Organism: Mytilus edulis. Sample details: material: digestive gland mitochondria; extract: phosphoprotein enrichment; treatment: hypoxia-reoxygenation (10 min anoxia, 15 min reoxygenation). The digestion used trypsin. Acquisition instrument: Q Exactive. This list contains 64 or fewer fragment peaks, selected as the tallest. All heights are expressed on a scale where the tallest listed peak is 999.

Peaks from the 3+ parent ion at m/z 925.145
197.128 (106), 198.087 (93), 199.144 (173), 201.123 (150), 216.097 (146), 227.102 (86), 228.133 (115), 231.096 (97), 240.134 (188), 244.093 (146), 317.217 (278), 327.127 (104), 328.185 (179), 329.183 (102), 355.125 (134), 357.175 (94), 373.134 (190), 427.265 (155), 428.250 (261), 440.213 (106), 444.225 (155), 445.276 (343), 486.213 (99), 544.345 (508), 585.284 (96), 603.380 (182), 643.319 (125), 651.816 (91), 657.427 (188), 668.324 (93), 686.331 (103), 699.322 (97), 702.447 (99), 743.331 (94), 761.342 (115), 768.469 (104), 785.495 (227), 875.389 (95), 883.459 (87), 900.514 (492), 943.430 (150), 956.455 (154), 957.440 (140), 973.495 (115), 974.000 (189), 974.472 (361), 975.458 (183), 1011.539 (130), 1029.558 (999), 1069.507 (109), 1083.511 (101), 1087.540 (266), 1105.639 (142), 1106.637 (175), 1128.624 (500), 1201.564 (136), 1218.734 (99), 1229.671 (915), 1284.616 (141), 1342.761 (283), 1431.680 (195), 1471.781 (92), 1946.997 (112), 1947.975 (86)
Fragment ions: 317.217 y3 +GLK, 445.276 y4 +Q, 544.345 y5 +V, 657.427 y6 +I, 785.495 y7 +Q, 900.514 y8 +D, 1029.558 y9 +E, 1128.624 y10 +V, 1229.671 y11 +T, 1342.761 y12 +I, 1471.781 y13 +E, 444.225 b3 +EKW, 761.342 b6 +TTD, 875.389 b7 +N, 974.472 b8 +V, 1087.540 b9 +L, 1201.564 b10 +N, 651.816 b11++ +T, 1431.680 b12 +E, 427.265 y4-H2O, 428.250 y4-NH3, 768.469 y7-NH3, 1011.539 y9-H2O, 240.134 b2-H2O, 743.331 b6-H2O, 956.455 b8-H2O, 957.440 b8-NH3, 1284.616 b11-H2O, 198.087 internal NT-H2O, 201.123 internal TV, 216.097 internal NT, 228.133 internal LN, 231.096 internal TE, 244.093 internal DQ, 329.183 internal LNT, 355.125 internal EDQ-H2O, 357.175 internal DQI, 373.134 internal EDQ
Candidate sequences:
* EKWTTDNVLNTEITVEDQIVQGLK: 0.99
Molecular formula: C121H197N31O43
Monoisotopic mass: 2772.4182 Da
Matched intensity: 74%
Backbone bonds with an ion: 17 of 23
Protein: VDAC2 (MEDL_32492, A0A8S3SPQ5)
Organism: Mytilus edulis
Order not fixed by the main ion series: E1-W3, T4-D6, G22-K24